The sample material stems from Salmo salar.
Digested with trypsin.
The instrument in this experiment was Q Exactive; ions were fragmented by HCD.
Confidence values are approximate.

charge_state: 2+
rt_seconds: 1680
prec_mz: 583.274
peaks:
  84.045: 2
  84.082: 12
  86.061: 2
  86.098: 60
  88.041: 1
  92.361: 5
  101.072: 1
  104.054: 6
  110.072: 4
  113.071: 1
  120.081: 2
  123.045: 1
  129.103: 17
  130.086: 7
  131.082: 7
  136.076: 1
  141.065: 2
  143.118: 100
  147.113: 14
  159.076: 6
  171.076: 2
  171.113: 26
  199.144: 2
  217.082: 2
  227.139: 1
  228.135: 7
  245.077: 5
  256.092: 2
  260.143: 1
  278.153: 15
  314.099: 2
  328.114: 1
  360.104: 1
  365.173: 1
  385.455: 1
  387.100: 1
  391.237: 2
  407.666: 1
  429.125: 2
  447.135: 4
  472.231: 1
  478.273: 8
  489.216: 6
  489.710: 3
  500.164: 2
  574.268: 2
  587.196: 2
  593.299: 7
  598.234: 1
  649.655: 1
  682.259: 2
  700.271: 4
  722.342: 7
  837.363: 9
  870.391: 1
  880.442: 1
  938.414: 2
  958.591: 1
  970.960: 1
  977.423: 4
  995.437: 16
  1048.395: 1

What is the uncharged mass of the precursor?
The expression (m/z − 1.00728) × 2 evaluates to 1164.533 Da.

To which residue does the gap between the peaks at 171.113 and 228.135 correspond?
Here the gap is 57.022, a match for glycine (G) with its residue mass of 57.021.

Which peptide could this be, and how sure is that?
GLGTDEDSIMK
Assignment confidence: very high, 99%
Lower-ranked matches: none

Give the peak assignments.
y(1) (147.113) | y(2) (278.153) | y(3) (391.237) | y(4) (478.273) | y(5) (593.299) | y(6) (722.342) | y(7) (837.363) | y(8) (938.414) | y(9) (995.437) | b(2) (171.113) | b(3) (228.135) | y(1)-H2O (129.103) | y(1)-NH3 (130.086) | y(2)-H2O (260.143) | y(9)-H2O (977.423) | y(9)-H2O++ (489.216) | y(9)-NH3++ (489.710) | b(9)-H2O (870.391) | a(2) (143.118) | parent-H2O++ (574.268) | int GT-CO (131.082) | int GT-H2O (141.065) | int GT (159.076) | int TD (217.082) | int DE (245.077) | int DED (360.104) | int DEDS (447.135) | Imm-E-H2O (84.045) | Imm-K-NH3 (84.082) | Imm-L/I (86.098) | Imm-D (88.041) | Imm-M (104.054)

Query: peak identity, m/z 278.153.
m/z 278.153 represents y(2), namely the last 2 residues (MK), charge 1+.

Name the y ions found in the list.
y1, y2, y3, y4, y5, y6, y7, y8 and y9.

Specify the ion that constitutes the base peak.
The ion observed at m/z 143.118 is a(2). It represents the first 2 residues (GL), charge 1+, minus CO.

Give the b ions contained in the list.
b2 and b3.